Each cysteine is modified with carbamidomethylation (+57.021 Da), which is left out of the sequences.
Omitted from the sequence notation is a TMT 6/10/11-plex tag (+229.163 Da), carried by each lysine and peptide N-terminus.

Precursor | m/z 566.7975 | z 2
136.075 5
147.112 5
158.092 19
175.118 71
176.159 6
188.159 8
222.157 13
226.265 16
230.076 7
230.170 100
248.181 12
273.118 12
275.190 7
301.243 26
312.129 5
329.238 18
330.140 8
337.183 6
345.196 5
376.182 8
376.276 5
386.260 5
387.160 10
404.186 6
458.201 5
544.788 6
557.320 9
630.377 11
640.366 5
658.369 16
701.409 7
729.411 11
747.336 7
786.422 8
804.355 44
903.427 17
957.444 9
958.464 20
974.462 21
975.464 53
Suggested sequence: VGGGGTAGGDR (very strong)
Mods: only the fixed ones | Molecular formula: C42[13C]4H78N15[15N]O17 | Theoretical neutral mass: 1131.5835 Da | Precursor mass error: -2.7 ppm | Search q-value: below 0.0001 | Taxon: Homo sapiens | Precursor neutral mass: 1131.580 Da | Order not shown by the fragments: G9-D10
Peak assignments:
mz,ion
158.092,y(1)-NH3
175.118,y(1)
230.076,internal-GGD
230.170,intact tag
273.118,y(2)-NH3
301.243,a(1)
329.238,b(1)
330.140,y(3)-NH3
386.260,b(2)
387.160,y(4)-NH3
404.186,y(4)
458.201,y(5)-NH3
557.320,b(5)
630.377,a(6)
640.366,b(6)-H2O
658.369,b(6)
701.409,a(7)
729.411,b(7)
747.336,y(9)
786.422,b(8)
804.355,y(10)
958.464,b(10)

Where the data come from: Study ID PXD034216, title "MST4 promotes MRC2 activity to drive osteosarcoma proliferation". Source species: Homo sapiens. Recorded for this sample: strain: SaOS-2; material: osteosarcoma cells; tmt mix: MST4 overexpression and empty vector control, three replicates each. The proteins underwent trypsin digestion. The peptide ions were fragmented by HCD; the mass spectrometer was Orbitrap Fusion.